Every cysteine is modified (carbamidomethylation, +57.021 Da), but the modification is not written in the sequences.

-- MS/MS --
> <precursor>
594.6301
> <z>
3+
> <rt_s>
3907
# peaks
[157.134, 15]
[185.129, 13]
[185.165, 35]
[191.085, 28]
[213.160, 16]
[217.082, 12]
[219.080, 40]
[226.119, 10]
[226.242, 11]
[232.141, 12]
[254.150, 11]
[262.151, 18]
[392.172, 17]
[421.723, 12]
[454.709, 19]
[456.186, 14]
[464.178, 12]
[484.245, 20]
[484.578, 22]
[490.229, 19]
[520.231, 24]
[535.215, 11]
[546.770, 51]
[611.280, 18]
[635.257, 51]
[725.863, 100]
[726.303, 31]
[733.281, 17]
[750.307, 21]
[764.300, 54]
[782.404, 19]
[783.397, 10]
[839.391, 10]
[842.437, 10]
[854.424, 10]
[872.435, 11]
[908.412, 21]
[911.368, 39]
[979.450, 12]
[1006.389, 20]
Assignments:
191.085 → a2
219.080 → b2
484.245 → y13+++
484.578 → y13+++ isotope
725.863 → y13++
782.404 → y14++
854.424 → y7
ID: SMIPQNLGSFKEESSK
P(correct): 60%
Other candidates: none
Neutral mass: 1780.868 Da
Likely co-fragmented peptide: VISELGDSAFEDQCGR (3+, m/z 594.94): b2 213.160, y2 232.141, y3 392.172, y4 520.231, y5 635.257, y6 764.300, b9 872.435, y7 911.368

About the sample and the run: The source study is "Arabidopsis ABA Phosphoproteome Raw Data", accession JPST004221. Sample organism: Arabidopsis thaliana. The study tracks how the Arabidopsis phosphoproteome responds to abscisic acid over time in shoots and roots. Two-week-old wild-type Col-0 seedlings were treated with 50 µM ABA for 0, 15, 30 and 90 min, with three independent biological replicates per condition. Sample details: strain: Col-0; genotype: wild type; material: shoot; treatment: abscisic acid (ABA); dose: 50 µM; time: 90 min; extract: phosphopeptide enrichment (HAMMOC). Digestion of the proteins employed trypsin. Instrument = Q Exactive; fragmentation = HCD.